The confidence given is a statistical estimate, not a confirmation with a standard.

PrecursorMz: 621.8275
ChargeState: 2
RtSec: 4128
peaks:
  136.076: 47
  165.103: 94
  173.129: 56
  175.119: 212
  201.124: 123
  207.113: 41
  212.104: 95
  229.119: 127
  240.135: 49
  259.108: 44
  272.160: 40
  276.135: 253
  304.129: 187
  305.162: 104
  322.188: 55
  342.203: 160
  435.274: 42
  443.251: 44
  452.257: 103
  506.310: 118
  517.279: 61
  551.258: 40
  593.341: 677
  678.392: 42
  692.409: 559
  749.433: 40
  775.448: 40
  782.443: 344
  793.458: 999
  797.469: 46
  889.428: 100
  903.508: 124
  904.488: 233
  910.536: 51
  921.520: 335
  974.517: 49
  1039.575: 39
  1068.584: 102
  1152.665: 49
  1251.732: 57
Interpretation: SSFQTVSALFR
Chance of being right: 0.99
Next best: none
Modified residues: none; Formula: C56H87N15O17; Monoisotopic mass: 1241.6404 Da; Precursor mass error: +0.0 ppm; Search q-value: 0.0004; Observed mass: 1241.640 Da; Termini: one end was not made by the enzyme; Residues whose order the peaks leave open: none
Labelled peaks:
- internal TV-28, 173.129
- y(1), 175.119
- internal TV, 201.124
- internal SAL, 272.160
- internal FQ, 276.135
- b(3)-18, 304.129
- y(2)-17, 305.162
- y(2), 322.188
- y(3), 435.274
- y(8)-18^2+, 452.257
- y(4), 506.310
- y(5), 593.341
- y(6), 692.409
- y(7)-18, 775.448
- y(7), 793.458
- y(8)-18, 903.508
- y(8)-17, 904.488
- y(8), 921.520
- y(9), 1068.584

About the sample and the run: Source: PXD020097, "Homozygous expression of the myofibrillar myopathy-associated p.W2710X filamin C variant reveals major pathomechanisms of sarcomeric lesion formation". Origin (species): Mus musculus. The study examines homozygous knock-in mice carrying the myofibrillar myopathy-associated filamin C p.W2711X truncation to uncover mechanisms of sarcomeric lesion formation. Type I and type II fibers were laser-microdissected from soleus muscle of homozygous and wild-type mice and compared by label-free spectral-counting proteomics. The sample was digested using trypsin. Mass spectrometer: Q Exactive.